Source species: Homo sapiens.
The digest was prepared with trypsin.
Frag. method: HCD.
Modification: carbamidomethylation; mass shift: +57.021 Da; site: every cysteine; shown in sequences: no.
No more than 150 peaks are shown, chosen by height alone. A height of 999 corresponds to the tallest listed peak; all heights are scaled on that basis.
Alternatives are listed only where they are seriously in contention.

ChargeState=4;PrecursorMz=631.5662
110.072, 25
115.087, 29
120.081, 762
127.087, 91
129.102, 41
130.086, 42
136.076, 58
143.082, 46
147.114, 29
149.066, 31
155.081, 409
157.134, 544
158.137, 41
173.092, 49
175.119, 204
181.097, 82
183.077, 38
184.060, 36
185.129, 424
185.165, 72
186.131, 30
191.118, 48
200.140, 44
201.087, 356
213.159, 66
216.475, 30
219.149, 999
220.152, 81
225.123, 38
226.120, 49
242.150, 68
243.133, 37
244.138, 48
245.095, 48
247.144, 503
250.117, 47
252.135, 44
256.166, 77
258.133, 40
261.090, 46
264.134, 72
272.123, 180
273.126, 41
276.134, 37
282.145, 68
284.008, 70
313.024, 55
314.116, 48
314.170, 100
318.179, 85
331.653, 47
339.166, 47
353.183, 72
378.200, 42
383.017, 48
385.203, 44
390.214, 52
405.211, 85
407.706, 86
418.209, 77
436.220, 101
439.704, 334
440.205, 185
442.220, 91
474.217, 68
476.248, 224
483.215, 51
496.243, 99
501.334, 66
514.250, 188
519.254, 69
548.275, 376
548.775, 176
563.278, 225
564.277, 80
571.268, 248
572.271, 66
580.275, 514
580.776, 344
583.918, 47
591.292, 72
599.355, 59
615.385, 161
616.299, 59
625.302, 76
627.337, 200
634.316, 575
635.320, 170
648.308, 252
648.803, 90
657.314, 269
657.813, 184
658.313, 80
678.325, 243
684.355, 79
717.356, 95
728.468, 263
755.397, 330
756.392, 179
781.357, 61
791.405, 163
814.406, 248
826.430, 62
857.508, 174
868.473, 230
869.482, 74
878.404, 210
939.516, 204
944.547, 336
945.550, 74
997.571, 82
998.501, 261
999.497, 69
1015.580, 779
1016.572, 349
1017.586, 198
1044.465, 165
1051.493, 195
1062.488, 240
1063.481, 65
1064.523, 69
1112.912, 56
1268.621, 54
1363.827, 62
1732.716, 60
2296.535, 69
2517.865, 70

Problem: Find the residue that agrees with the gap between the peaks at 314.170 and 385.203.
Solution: That is a gap of 71.033, so it matches alanine (A) (residue mass 71.037).

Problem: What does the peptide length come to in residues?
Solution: Length: 25 residues.

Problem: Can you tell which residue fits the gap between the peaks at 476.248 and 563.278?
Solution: Between the peaks lies a gap of 87.030, matching serine (S), for which the residue mass is 87.032.

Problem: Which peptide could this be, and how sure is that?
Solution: ALEAELQLAAEAPGPPSPM[+15.9949]ASATER [99%]

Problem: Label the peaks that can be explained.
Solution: 157.134 -> a2; 158.137 -> a2 M+1; 175.119 -> y1; 185.129 -> b2; 186.131 -> b2 M+1; 226.120 -> APG internal; 252.135 -> PGP internal; 256.166 -> LAA internal; 272.123 -> AAE internal; 273.126 -> AAE internal M+1; 282.145 -> y5^2+; 314.170 -> b3; 339.166 -> GPPS internal; 385.203 -> b4; 405.211 -> y3; 407.706 -> y8-CH4SO^2+; 436.220 -> PGPPS internal; 439.704 -> y8^2+; 440.205 -> y8^2+ M+1; 474.217 -> y9-H2O^2+; 476.248 -> y4; 483.215 -> y9^2+; 496.243 -> b5-H2O; 514.250 -> b5; 548.275 -> y11-CH4SO^2+; 548.775 -> y11-CH4SO^2+ M+1; 563.278 -> y5; 564.277 -> y5 M+1; 571.268 -> y11-H2O^2+; 580.275 -> y11^2+; 580.776 -> y11^2+ M+1; 616.299 -> y6-H2O; 627.337 -> b6; 634.316 -> y6; 635.320 -> y6 M+1; 648.308 -> y13-H2O^2+; 657.314 -> y13^2+; 657.813 -> y13^2+ M+1; 658.313 -> y13^2+ M+2; 717.356 -> y7-CH4SO; 755.397 -> b7; 781.357 -> y7; 814.406 -> y8-CH4SO; 868.473 -> b8; 869.482 -> b8 M+1; 878.404 -> y8; 939.516 -> b9; 1044.465 -> y10-H2O; 1062.488 -> y10